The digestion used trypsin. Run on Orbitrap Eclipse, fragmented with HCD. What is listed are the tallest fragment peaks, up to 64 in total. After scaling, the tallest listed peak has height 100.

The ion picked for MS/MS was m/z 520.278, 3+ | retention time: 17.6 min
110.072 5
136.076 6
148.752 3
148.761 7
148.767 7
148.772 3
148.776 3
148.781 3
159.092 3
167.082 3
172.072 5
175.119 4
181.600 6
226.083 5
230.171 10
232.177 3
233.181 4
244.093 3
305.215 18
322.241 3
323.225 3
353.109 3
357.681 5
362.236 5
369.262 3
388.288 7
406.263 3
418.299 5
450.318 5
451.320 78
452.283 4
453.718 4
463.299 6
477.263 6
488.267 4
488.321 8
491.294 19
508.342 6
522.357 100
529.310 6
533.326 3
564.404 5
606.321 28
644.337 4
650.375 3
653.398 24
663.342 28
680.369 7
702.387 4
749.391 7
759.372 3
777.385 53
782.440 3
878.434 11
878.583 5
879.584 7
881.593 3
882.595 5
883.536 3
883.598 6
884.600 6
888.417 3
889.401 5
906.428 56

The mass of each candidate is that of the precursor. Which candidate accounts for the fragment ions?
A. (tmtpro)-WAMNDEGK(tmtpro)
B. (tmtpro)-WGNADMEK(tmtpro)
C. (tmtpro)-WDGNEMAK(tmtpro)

Best fit: C
Looking at matched b and y ions, we get 3 for A, 2 for B and 9 for C.

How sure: almost certain, 99%
Fragment assignments: y_2 (522.357) | y_1 (451.320) | b_5 (906.428) | b_4 (777.385) | b_3 (663.342) | b_2 (606.321) | y_3 (653.398) | b_1 (491.294) | whole tag (305.215) | a_5 (878.434) | a_4 (749.391) | a_1 (463.299) | internal-NE-H2O (226.083) | internal-GN (172.072) | b_5-NH3 (889.401) | y_4 (782.440) | internal-NE (244.093) | W immonium (159.092) | b_4-H2O (759.372) | b_5-H2O (888.417)